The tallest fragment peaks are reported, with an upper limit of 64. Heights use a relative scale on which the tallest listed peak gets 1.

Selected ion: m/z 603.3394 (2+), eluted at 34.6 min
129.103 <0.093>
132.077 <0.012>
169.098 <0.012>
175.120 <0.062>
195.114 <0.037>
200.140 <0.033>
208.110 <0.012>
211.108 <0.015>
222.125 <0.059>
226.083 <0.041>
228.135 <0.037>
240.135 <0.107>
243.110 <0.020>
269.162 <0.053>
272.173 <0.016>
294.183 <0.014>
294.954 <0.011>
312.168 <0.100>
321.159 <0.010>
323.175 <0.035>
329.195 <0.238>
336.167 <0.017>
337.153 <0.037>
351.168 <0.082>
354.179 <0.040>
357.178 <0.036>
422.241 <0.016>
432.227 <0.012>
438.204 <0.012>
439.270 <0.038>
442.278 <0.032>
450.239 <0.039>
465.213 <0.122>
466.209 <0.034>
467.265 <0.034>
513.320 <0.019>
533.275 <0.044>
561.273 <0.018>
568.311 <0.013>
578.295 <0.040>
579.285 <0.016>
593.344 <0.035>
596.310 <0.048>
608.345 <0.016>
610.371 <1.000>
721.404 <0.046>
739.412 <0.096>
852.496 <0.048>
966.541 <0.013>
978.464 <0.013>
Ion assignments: y1 175.120, y3 329.195, y4 442.278, y5 513.320, y6 610.371, y7 739.412, y8 852.496, y9 966.541, b2 240.135, b3 354.179, b4 467.265, b5 596.310, y3-NH3 312.168, y6-NH3 593.344, y7-H2O 721.404, b2-H2O 222.125, b3-H2O 336.167, b3-NH3 337.153, b4-NH3 450.239, b5-H2O 578.295, b5-NH3 579.285, a4 439.270, a5 568.311, internal-PA 169.098, internal-NL-CO 200.140, internal-NL 228.135, internal-NLE 357.178
Peptide matches:
1. [Gln->pyro-Glu]-QKNLEPALPGR [firm, 99%]
PTMs: cyclisation to pyroglutamate on the N-terminus
Molecular formula: C53H88N16O16
Monoisotopic mass: 1204.6564 Da
Mass error: +6.5 ppm
Share of listed intensity explained: 76%
From protein: Mortality factor 4-like protein 2 (MORF4L2, Q15014)
Protein's organism: Homo sapiens
Measured neutral mass: 1204.664 Da
Residues whose order the peaks leave open: Q1-K2, P9-G10

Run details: The sample analysed here came from Homo sapiens. Method used for fragmentation: HCD.